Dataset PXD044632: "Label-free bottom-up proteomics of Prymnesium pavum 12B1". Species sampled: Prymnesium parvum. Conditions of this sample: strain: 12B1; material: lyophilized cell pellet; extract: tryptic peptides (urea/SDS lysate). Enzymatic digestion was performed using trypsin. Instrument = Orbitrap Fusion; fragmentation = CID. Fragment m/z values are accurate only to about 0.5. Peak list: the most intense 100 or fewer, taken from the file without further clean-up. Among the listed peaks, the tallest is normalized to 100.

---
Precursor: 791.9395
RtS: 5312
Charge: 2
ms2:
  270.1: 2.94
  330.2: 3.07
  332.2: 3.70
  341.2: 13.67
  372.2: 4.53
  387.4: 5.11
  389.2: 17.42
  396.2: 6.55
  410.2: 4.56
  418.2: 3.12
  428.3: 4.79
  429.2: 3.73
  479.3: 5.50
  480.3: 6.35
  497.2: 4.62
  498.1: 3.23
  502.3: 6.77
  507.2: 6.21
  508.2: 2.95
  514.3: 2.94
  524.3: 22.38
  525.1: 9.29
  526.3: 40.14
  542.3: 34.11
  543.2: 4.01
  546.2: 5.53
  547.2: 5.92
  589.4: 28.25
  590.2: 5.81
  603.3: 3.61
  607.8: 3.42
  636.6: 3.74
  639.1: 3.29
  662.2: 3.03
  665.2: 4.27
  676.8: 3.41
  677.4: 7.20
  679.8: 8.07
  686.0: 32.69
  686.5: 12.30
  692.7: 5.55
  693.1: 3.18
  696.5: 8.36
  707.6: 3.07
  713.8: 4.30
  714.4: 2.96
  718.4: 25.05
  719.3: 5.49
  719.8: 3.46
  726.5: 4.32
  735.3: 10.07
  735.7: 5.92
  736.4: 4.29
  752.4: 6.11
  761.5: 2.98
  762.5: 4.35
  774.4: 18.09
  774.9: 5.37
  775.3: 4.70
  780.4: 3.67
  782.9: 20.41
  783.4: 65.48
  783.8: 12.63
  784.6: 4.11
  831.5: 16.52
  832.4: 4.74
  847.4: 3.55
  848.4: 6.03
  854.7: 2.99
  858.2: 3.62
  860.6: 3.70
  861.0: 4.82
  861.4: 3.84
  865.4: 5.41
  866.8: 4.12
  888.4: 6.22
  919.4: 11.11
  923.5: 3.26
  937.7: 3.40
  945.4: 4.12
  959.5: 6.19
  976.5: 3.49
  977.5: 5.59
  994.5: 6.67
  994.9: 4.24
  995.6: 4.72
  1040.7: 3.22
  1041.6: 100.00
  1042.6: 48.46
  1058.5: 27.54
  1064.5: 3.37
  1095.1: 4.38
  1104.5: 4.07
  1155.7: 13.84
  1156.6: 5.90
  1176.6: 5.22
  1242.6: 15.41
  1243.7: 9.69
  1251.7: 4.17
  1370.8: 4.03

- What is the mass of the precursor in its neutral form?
  Result 1581.864 Da; calc: (m/z − 1.00728) × 2.

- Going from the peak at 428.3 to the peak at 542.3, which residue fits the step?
  The match is asparagine (N): gap 114.0, residue mass 114.0.

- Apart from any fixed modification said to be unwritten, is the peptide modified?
  No, nothing to report.

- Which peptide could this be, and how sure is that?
  IVQSNPILESLGNAK (prob. 0.99)

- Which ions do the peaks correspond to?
  1041.6 [y10], 783.4 [p-H2O++], 1042.6 [y10 isotope], 542.3 [b5], 686.0 [y13++], 589.4 [y6], 718.4 [y7], 524.3 [b5-H2O], 389.2 [y4], 831.5 [y8], 1242.6 [y12], 1155.7 [y11], 341.2 [b3], 735.3 [b7-NH3 or y14++], 1243.7 [y12 isotope], 502.3 [y5], 994.5 [b9], 752.4 [b7], 848.4 [b8-NH3], 1156.6 [y11 isotope], 590.2 [y6 isotope], 977.5 [b9-NH3], 719.3 [y7 isotope], 428.3 [b4], 832.4 [y8 isotope], 410.2 [b4-H2O], 372.2 [y4-NH3], 1251.7 [b12], 1370.8 [y13], 543.2 [b5 isotope], 332.2 [y3], 976.5 [b9-H2O], 1064.5 [b10-NH3], 514.3 [a5]